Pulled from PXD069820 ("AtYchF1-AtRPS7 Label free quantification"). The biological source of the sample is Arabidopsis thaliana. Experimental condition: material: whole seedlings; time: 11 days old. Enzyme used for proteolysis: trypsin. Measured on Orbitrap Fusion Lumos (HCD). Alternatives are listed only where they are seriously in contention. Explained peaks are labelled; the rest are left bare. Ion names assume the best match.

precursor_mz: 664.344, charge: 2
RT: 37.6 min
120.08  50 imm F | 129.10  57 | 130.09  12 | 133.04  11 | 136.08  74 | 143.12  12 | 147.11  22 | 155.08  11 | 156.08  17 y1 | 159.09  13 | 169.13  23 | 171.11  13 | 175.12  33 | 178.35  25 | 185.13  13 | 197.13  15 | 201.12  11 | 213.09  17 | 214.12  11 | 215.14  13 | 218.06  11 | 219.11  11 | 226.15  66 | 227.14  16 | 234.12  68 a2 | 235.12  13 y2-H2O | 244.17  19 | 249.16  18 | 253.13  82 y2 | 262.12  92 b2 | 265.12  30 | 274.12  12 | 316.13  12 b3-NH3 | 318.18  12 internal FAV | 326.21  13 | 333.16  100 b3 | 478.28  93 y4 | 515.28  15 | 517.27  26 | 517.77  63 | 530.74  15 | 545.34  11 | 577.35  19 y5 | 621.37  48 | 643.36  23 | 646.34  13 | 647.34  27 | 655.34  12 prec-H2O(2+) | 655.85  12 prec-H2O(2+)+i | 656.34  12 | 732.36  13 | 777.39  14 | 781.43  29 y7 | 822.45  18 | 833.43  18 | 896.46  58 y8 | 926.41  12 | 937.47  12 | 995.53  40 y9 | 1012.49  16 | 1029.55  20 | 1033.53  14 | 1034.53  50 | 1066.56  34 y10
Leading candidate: NFAVDGFVPKPH
Confidence in the match: confident, 99%
Bond coverage: 8 of 11
Order not shown by the fragments: N1-F2, G6-F7, P9-K10